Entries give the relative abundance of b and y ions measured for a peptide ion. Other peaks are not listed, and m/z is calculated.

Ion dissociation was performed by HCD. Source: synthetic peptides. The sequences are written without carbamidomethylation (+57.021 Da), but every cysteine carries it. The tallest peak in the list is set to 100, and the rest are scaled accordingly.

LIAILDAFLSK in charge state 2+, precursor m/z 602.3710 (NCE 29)
147.113|9 [y1]
227.175|57 [b2]
234.145|4 [y2]
298.213|40 [b3]
411.297|8 [b4]
489.287|3 [y9^2+]
565.334|10 [y5]
680.361|15 [y6]
793.445|39 [y7]
906.529|21 [y8]
977.567|100 [y9]
1090.651|7 [y10]

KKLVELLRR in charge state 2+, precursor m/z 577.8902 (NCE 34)
175.119|100 [y1]
257.197|12 [b2]
331.220|3 [y2]
370.281|6 [b3]
393.253|3 [y6^2+]
444.304|4 [y3]
449.795|16 [y7^2+]
469.350|5 [b4]
513.843|18 [y8^2+]
557.388|9 [y4]
598.392|4 [b5]
686.431|9 [y5]
785.499|10 [y6]
898.583|11 [y7]
980.661|14 [b8]

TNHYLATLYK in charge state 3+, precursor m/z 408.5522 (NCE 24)
147.113|30 [y1]
177.082|1 [b3^2+]
212.134|4 [y3^2+]
216.098|3 [b2]
258.614|3 [b4^2+]
262.658|17 [y4^2+]
298.176|5 [y5^2+]
310.176|93 [y2]
315.156|7 [b5^2+]
350.674|3 [b6^2+]
353.157|37 [b3]
401.198|2 [b7^2+]
423.260|53 [y3]
504.779|11 [y8^2+]
516.220|48 [b4]
524.308|100 [y4]
539.272|1 [b9^2+]
561.801|27 [y9^2+]
595.345|80 [y5]
629.304|38 [b5]
700.341|19 [b6]
708.429|8 [y6]
801.389|5 [b7]
871.492|8 [y7]
914.473|1 [b8]

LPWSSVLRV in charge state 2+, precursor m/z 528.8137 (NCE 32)
211.144|13 [b2]
274.187|2 [y2]
387.271|5 [y3]
397.223|3 [b3]
423.745|3 [y7^2+]
470.274|1 [b8^2+]
472.272|100 [y8^2+]
484.255|2 [b4]
486.340|5 [y4]
573.372|18 [y5]
660.404|81 [y6]
670.356|1 [b6]
846.483|71 [y7]
943.536|14 [y8]

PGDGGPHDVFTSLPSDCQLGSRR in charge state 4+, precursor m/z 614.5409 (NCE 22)
155.081|4 [b2]
270.108|6 [b3]
309.635|13 [b7^2+]
367.149|32 [b8^2+]
392.524|13 [y10^3+]
416.683|35 [b9^2+]
430.219|2 [y11^3+]
438.727|9 [y7^2+]
490.217|17 [b10^2+]
540.741|15 [b11^2+]
584.257|11 [b12^2+]
588.283|100 [y10^2+]
640.799|12 [b13^2+]
644.825|10 [y11^2+]
688.341|27 [y12^2+]
710.345|3 [y19^3+]
729.352|8 [y20^3+]
733.290|2 [b8]
738.865|29 [y13^2+]
767.694|11 [y21^3+]
786.701|25 [y22^3+]
812.399|37 [y14^2+]
832.358|4 [b9]
861.933|8 [y15^2+]
919.447|8 [y16^2+]

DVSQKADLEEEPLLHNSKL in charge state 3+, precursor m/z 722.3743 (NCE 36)
132.102|16 [y1]
215.103|67 [b2]
260.197|24 [y2]
299.669|8 [y5^2+]
302.135|11 [b3]
315.166|11 [b6^2+]
347.229|11 [y3]
356.211|8 [y6^2+]
372.680|3 [b7^2+]
412.753|3 [y7^2+]
430.193|6 [b4]
461.272|100 [y4]
461.279|100 [y8^2+]
493.743|6 [b9^2+]
558.288|14 [b5]
590.322|4 [y10^2+]
598.331|83 [y5]
622.786|3 [b11^2+]
629.325|17 [b6]
711.415|45 [y6]
744.352|47 [b7]
804.417|5 [y14^2+]
824.499|15 [y7]
857.436|25 [b8]
868.465|8 [y15^2+]
921.552|82 [y8]
976.010|6 [y17^2+]
986.479|19 [b9]
1050.594|5 [y9]
1115.521|11 [b10]
1179.637|8 [y10]
1244.564|11 [b11]

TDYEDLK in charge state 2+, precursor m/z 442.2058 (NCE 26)
147.113|14 [y1]
217.082|53 [b2]
260.197|40 [y2]
334.169|5 [y5^2+]
375.224|12 [y3]
380.145|3 [b3]
391.682|1 [y6^2+]
504.266|21 [y4]
509.188|1 [b4]
624.215|3 [b5]
667.330|100 [y5]
782.357|42 [y6]

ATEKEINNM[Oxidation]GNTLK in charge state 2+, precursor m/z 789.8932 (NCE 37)
147.113|70 [y1]
173.092|46 [b2]
260.197|51 [y2]
302.135|15 [b3]
361.245|42 [y3]
430.230|31 [b4]
475.287|23 [y4]
524.242|7 [b9^2+]
532.309|64 [y5]
559.272|100 [b5]
639.330|19 [y11^2+]
672.356|39 [b6]
679.344|23 [y6]
786.399|17 [b7]
793.387|29 [y7]
900.442|12 [b8]
907.430|46 [y8]
1020.514|42 [y9]
1149.557|34 [y10]
1277.652|9 [y11]

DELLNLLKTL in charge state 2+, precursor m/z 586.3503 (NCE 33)
132.102|36 [y1]
233.150|26 [y2]
245.077|100 [b2]
358.161|51 [b3]
361.245|30 [y3]
471.245|9 [b4]
474.329|20 [y4]
587.413|11 [y5]
698.372|11 [b6]
701.456|21 [y6]
814.540|18 [y7]
1040.599|5 [b9]

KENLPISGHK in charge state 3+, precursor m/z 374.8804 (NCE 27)
147.113|11 [y1]
214.616|5 [y4^2+]
258.145|5 [b2]
284.172|17 [y2]
291.666|3 [b5^2+]
319.685|18 [y6^2+]
341.193|12 [y3]
372.188|25 [b3]
428.225|100 [y4]
485.272|84 [b4]
541.309|35 [y5]
582.325|23 [b5]
638.362|22 [y6]
695.409|2 [b6]

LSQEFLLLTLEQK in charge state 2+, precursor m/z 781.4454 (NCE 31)
147.113|16 [y1]
201.123|22 [b2]
275.171|34 [y2]
329.182|18 [b3]
404.214|34 [y3]
458.225|32 [b4]
517.298|42 [y4]
605.293|25 [b5]
617.358|1 [y10^2+]
618.346|96 [y5]
681.387|5 [y11^2+]
718.377|22 [b6]
731.430|100 [y6]
831.461|14 [b7]
844.514|99 [y7]
944.545|3 [b8]
957.598|75 [y8]
1045.593|2 [b9]
1104.666|69 [y9]
1233.709|45 [y10]
1361.767|7 [y11]
1448.800|8 [y12]

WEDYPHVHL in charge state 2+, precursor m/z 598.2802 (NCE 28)
132.102|12 [y1]
269.161|49 [y2]
316.129|37 [b2]
368.229|15 [y3]
431.156|33 [b3]
505.288|14 [y4]
602.341|100 [y5]
765.404|41 [y6]
880.431|99 [y7]
1009.474|62 [y8]
1064.458|18 [b8]

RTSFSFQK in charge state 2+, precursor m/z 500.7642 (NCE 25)
147.113|48 [y1]
275.171|15 [y2]
290.148|1 [b5^2+]
345.188|2 [b3]
363.682|4 [b6^2+]
372.190|4 [y6^2+]
422.240|6 [y3]
427.711|3 [b7^2+]
492.257|100 [b4]
509.272|3 [y4]
579.289|45 [b5]
656.340|1 [y5]
726.357|77 [b6]
743.372|9 [y6]
844.420|6 [y7]
854.416|85 [b7]